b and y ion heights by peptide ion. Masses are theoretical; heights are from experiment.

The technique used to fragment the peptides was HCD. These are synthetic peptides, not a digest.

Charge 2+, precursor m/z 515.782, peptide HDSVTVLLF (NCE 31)
	752.394/647 <b7>
	639.310/999 <b6>
	540.241/227 <b5>
	439.194/100 <b4>
	279.170/262 <y2>
	253.093/86 <b2>
	166.086/456 <y1>

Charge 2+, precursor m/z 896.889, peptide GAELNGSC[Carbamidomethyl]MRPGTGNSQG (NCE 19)
	1502.647/103 <b15>
	1422.585/262 <y14>
	1308.542/385 <y13>
	1251.521/99 <y12>
	1230.535/73 <b12>
	1164.488/217 <y11>
	1076.461/928 <b10>
	1004.458/158 <y10>
	873.417/239 <y9>
	859.373/385 <b17 2+>
	832.859/169 <y16 2+>
	795.343/147 <b16 2+>
	768.338/174 <y15 2+>
	717.316/999 <y8>
	711.796/119 <y14 2+>
	485.235/121 <b5>
	371.193/132 <b4>
	291.130/113 <y3>
	258.108/109 <b3>
	129.066/44 <b2>

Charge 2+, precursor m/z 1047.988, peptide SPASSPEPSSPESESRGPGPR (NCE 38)
	1439.687/69 <y14>
	1255.603/18 <y12>
	1168.571/66 <y11>
	1153.501/19 <b12>
	1024.458/116 <b11>
	1004.472/64 <y20 2+>
	955.946/114 <y19 2+>
	942.475/139 <y9>
	920.427/125 <y18 2+>
	876.911/137 <y17 2+>
	855.443/16 <y8>
	833.395/388 <y16 2+>
	726.401/172 <y7>
	720.347/999 <y14 2+>
	656.289/137 <b7>
	628.305/73 <y12 2+>
	584.789/49 <y11 2+>
	483.267/305 <y5>
	430.193/111 <b5>
	426.246/136 <y4>
	343.161/147 <b4>
	272.172/30 <y2>
	256.129/291 <b3>
	185.092/239 <b2>
	175.119/64 <y1>

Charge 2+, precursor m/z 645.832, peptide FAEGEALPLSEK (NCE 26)
	1143.589/118 <y11>
	1072.552/406 <y10>
	943.509/551 <y9>
	886.488/166 <y8>
	815.393/44 <b8>
	757.445/405 <y7>
	718.341/105 <b7>
	686.408/226 <y6>
	605.257/89 <b6>
	573.324/999 <y5>
	572.298/75 <y11 2+>
	536.780/89 <y10 2+>
	534.219/68 <b5>
	476.271/44 <y4>
	405.177/54 <b4>
	363.187/127 <y3>
	348.155/225 <b3>
	276.155/39 <y2>
	219.113/781 <b2>
	147.113/183 <y1>

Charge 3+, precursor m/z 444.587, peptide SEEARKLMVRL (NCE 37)
	759.491/166 <y6>
	701.358/87 <b6>
	631.396/261 <y5>
	622.861/479 <y10 2+>
	558.340/999 <y9 2+>
	518.312/476 <y4>
	493.818/639 <y8 2+>
	458.300/41 <y7 2+>
	387.271/145 <y3>
	346.124/31 <b3>
	288.203/72 <y2>
	217.082/293 <b2>
	132.102/283 <y1>